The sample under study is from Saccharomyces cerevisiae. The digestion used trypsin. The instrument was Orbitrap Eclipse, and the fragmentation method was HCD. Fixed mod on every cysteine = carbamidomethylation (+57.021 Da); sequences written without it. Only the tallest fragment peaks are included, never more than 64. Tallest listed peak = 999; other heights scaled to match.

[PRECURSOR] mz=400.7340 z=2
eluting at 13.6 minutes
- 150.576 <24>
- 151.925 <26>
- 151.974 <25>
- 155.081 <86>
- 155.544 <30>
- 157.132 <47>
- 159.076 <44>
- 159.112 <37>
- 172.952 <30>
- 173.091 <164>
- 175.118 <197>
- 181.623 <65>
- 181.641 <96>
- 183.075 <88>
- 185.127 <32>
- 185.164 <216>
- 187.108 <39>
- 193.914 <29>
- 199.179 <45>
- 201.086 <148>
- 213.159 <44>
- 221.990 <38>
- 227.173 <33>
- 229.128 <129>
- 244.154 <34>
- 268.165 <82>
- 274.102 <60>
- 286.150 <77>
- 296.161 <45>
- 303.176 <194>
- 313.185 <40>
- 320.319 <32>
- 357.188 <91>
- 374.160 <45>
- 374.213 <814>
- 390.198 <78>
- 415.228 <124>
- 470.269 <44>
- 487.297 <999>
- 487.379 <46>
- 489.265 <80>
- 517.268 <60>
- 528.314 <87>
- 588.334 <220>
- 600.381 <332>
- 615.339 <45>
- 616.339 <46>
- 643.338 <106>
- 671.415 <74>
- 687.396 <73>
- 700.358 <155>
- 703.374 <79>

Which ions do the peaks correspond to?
[(175.118, "y1 +R"), (303.176, "y2 +Q"), (374.213, "y3 +A"), (487.297, "y4 +L"), (244.154, "y4²⁺"), (600.381, "y5 +I"), (671.415, "y6 +A"), (201.086, "b2 +EA"), (286.150, "y2-NH3"), (357.188, "y3-NH3"), (470.269, "y4-NH3"), (183.075, "b2-H2O"), (296.161, "b3-H2O"), (173.091, "a2"), (157.132, "int AI-CO"), (185.127, "int AI"), (199.179, "int IL-CO"), (227.173, "int IL"), (313.185, "int LAQ")]

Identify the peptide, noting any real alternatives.
EAILAQR
Chance of being right: 0.99

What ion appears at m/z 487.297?
m/z: 487.297 | Ion: y4 | Description: the last 4 residues (LAQR), charge 1+

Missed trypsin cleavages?
None present.

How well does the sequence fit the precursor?
Error in ppm: -2.2 (calculated m/z 400.7349).